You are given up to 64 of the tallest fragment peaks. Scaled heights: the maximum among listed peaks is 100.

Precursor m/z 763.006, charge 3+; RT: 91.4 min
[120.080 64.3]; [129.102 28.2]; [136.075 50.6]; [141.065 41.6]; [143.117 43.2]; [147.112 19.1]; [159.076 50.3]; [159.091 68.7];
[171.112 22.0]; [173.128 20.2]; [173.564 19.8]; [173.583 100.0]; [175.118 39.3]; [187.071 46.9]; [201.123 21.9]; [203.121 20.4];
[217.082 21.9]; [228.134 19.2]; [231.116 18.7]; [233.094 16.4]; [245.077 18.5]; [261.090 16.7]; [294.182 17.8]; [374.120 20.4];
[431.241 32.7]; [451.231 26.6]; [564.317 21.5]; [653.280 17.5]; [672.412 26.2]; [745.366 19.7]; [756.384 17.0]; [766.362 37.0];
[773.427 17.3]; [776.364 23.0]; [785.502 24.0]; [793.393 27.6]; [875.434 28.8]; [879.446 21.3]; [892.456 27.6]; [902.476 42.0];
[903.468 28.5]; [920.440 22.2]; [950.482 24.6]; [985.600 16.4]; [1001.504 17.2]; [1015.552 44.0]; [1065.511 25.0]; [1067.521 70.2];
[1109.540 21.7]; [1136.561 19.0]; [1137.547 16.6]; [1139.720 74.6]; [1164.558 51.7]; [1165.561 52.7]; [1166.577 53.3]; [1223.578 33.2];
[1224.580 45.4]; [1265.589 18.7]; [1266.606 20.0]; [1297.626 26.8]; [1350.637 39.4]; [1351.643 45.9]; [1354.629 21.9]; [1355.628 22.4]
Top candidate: GETDEEYLWC[+45.9877]IEQTLHFK
Confidence: 99%
Also possible: n/a
Molecular formula: C102H147N23O33S2
Bond coverage: 9 of 17
Neutral mass: 2285.996 Da
Annotated peaks: {"immonium W": 159.091, "immonium F": 120.080, "y9 M+1": 1165.561, "y9": 1164.558, "immonium Y": 136.075, "a2": 159.076, "b2": 187.071, "y10 M+1": 1351.643, "y8": 1015.552, "y7": 902.476, "y10": 1350.637, "y3": 431.241, "y1-H2O": 129.102, "int DEE": 374.120, "y1": 147.112, "y2": 294.182, "y6": 773.427}

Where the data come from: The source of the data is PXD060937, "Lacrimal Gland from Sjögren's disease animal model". Species sampled: Mus musculus. Protein digestion was performed with trypsin. Instrument = Orbitrap Fusion ETD; fragmentation = HCD.